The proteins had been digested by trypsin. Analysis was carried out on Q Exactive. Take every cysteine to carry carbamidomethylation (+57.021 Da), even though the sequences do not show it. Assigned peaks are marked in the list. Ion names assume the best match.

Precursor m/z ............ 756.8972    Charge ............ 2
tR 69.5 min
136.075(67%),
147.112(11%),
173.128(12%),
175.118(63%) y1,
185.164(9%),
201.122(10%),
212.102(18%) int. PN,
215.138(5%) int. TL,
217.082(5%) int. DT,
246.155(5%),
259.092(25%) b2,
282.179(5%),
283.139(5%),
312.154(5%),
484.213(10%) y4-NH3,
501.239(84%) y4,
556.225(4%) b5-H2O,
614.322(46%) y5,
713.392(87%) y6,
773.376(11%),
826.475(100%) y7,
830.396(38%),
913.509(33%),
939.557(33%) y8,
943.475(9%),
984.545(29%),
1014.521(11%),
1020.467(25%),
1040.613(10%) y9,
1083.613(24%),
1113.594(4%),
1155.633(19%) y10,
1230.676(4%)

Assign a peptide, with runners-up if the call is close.
EEVDTLIVIPNDR
P(correct): 99%

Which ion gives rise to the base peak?
The annotation at m/z 826.475 is y7, which stands for the last 7 residues (IVIPNDR), charge 1+.

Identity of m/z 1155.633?
The signal at m/z 1155.633 is annotated y10: the last 10 residues (DTLIVIPNDR), charge 1+.